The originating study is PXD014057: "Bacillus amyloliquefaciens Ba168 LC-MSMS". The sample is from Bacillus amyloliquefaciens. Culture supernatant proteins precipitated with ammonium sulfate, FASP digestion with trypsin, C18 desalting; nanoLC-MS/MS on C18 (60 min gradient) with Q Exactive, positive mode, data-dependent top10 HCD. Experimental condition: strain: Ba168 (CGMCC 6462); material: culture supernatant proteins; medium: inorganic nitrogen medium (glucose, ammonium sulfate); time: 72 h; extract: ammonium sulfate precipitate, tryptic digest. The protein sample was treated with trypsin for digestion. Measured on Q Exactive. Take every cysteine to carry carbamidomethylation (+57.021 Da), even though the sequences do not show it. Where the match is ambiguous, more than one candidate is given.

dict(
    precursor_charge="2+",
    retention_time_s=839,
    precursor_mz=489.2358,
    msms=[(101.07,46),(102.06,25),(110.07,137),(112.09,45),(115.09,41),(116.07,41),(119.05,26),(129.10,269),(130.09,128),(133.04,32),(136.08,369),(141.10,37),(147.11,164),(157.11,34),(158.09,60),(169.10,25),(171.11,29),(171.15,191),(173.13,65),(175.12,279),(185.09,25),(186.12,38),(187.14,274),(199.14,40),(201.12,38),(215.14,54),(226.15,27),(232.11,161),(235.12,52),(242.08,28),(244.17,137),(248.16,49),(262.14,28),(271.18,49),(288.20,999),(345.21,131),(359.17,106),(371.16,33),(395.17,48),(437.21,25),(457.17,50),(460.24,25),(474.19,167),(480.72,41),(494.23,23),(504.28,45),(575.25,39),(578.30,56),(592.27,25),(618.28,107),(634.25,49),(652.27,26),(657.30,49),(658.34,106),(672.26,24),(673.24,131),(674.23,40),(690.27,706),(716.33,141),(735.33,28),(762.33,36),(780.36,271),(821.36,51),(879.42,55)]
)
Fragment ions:
175.12  y1
288.20  y2
504.28  y4
821.36  y7
359.17  b3
474.19  b4
575.25  b5
690.27  b6
157.11  y1-H2O
158.09  y1-NH3
271.18  y2-NH3
457.17  b4-NH3
672.26  b6-H2O
673.24  b6-NH3
480.72  prec-NH3++
112.09  immonium R-NH3
Proposed peptide: RSDDTDIR
Match probability: 99%
Calculated monoisotopic mass: 976.4574 Da
Precursor mass error: -0.3 ppm
Intensity explained: 42%
Bond coverage: 6 of 7
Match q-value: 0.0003
Protein: ATP synthase epsilon chain (atpC, A0A9Q3LJC5)
Protein positions: 107-114
Measured neutral mass: 976.457 Da
Residues whose order the peaks leave open: S2-D3